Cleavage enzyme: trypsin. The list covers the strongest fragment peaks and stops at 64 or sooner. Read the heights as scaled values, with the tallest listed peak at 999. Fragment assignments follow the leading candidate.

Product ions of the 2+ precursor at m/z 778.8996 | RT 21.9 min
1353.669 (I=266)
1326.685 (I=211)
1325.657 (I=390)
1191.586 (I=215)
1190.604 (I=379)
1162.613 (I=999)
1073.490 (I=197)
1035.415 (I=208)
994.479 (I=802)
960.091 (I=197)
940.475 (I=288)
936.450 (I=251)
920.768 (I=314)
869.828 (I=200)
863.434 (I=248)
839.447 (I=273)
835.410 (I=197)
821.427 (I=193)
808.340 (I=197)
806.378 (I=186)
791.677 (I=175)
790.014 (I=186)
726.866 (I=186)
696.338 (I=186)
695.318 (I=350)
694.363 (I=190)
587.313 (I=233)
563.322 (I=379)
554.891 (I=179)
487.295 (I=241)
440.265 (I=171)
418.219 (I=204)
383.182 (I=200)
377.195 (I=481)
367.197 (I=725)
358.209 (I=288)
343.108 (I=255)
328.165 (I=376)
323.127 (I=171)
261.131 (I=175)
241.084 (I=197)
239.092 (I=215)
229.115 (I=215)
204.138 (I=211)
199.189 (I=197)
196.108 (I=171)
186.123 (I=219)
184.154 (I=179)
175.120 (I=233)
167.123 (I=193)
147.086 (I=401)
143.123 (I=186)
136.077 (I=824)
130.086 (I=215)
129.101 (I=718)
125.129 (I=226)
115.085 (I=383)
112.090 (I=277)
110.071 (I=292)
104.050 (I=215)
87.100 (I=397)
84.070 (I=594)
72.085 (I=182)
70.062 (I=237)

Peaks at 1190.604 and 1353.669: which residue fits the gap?
That is a gap of 163.065, so it matches tyrosine (Y) (residue mass 163.063).

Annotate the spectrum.
70.062 is imm P | 104.050 is imm M | 112.090 is imm R-NH3 | 129.101 is y1-H2O | 130.086 is y1-NH3 | 136.077 is imm Y | 186.123 is y2-H2O | 204.138 is y2 | 328.165 is MPV internal | 358.209 is PIF internal | 367.197 is y3 | 377.195 is b3 | 563.322 is y5 | 694.363 is y6 | 806.378 is y7-NH3 | 863.434 is b7 | 994.479 is b8 | 1162.613 is y10-H2O | 1190.604 is b10 | 1325.657 is a11 | 1353.669 is b11

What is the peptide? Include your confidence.
YGRPIFEMPVYGK [near certain]

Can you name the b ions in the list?
b3, b7, b8, b10 and b11.